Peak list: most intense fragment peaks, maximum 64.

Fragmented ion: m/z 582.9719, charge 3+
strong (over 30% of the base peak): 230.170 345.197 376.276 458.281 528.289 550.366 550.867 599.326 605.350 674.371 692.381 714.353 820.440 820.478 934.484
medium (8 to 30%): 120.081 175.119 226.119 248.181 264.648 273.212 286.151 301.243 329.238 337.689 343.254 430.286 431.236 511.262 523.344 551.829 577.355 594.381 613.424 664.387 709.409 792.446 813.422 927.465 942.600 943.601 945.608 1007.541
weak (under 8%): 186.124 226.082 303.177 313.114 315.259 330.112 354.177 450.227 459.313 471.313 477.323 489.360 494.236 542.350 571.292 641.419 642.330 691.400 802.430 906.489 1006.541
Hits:
* (tmt)-VEFSQNVDAPQQR [0.99]
Modifications: a TMT 6/10/11-plex tag on the N-terminus | Chemical formula: C72[13C]4H120N21[15N]O25 | Explained intensity: 62% | Protein's organism: Drosophila melanogaster | Measured neutral mass: 1745.894 Da | Order not fixed by the main ion series: none
Peak annotations: 599.326 (y5), 714.353 (y6), 458.281 (b2), 230.170 (tag ion), 605.350 (b3), 528.289 (y4), 692.381 (b4), 820.440 (b5), 934.484 (b6), 674.371 (b4-18), 175.119 (y1), 329.238 (b1), 511.262 (y4-17), 577.355 (a3), 120.081 (Imm-F), 792.446 (a5), 226.119 (int PQ), 301.243 (a1), 927.465 (y8), 264.648 (y4^2+), 813.422 (y7), 664.387 (a4), 431.236 (y3), 286.151 (y2-17), 430.286 (a2), 906.489 (a6), 802.430 (b5-18), 354.177 (int PQQ), 303.177 (y2)

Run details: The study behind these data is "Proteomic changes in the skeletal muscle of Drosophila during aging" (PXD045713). Source species: Drosophila melanogaster. Recorded for this sample: run type: fraction series; strain: w1118; material: thorax (skeletal muscle), male; mixed conditions: age 1 week and 8 weeks; fraction: 11. Digestion enzyme: trypsin. Precursors were fragmented using HCD; instrument: Orbitrap Fusion.